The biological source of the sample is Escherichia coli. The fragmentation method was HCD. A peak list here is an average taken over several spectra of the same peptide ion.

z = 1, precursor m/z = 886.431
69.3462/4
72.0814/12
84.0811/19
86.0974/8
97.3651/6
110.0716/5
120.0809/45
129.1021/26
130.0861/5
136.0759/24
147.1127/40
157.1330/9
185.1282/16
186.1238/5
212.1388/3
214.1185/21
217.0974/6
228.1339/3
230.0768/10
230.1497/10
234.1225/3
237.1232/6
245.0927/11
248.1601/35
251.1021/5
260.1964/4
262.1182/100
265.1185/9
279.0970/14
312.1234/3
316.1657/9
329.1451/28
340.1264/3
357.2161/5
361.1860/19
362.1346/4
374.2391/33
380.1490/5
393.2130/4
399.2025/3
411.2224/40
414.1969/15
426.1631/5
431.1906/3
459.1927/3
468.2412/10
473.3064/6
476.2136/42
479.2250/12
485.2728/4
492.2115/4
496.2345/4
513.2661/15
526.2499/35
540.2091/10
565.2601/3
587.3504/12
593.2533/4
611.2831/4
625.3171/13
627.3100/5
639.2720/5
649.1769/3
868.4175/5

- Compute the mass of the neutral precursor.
  The calculation (m/z − 1.00728) × 1 returns 885.424 Da.

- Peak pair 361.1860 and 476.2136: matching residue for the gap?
  The residue matching the gap of 115.0276 is aspartate (D), residue mass 115.0269.

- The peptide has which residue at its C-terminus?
  K, lysine.

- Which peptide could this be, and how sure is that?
  FNVDYTK
How sure: 0.99
Other candidates: -

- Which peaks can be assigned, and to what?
  147.1127 = y1+ | 248.1601 = y2+ | 411.2224 = y3+ | 526.2499 = y4+ | 625.3171 = y5+ | 262.1182 = b2+ | 361.1860 = b3+ | 476.2136 = b4+ | 639.2720 = b5+ | 129.1021 = y1-H2O+ | 230.1497 = y2-H2O+ | 393.2130 = y3-H2O+ | 234.1225 = a2+ | 611.2831 = a5+ | 868.4175 = precursor-H2O+ | 186.1238 = int. NV-CO | 214.1185 = int. NV | 237.1232 = int. YT-CO | 251.1021 = int. DY-CO | 265.1185 = int. YT | 279.0970 = int. DY | 329.1451 = int. NVD | 362.1346 = int. DYT-H2O | 380.1490 = int. DYT | 492.2115 = int. NVDY | 72.0814 = imm. V | 84.0811 = imm. K-NH3 | 120.0809 = imm. F | 136.0759 = imm. Y

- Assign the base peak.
  Ion b2+ is the peak at m/z 262.1182: the first 2 residues (FN), charge 1+.

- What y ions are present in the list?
  y1, y2, y3, y4 and y5.